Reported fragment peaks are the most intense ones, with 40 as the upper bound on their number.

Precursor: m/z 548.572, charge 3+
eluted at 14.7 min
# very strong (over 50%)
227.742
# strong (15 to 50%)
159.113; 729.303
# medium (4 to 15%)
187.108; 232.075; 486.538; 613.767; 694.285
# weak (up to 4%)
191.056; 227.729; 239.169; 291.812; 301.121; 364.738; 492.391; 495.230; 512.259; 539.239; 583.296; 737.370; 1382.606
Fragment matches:
* 159.113 = a2
* 187.108 = b2
* 486.538 = y13^3
* 495.230 = y4-NH3
* 512.259 = y4
* 583.296 = y5
* 613.767 = y11^2
* 729.303 = y13^2
* 737.370 = y7
Top candidate: SVAC(cam)TNC(cam)NGPAHNNK (0.90)
Molecular formula: C63H102N24O24S2 | Calculated monoisotopic mass: 1642.6940 Da | Share of listed intensity explained: 41% | Backbone bonds with an ion: 5 of 14 | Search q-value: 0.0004

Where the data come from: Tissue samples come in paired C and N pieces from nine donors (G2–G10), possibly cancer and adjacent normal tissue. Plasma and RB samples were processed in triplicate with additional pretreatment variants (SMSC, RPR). Digestion enzyme: trypsin. Fragmentation mode: HCD.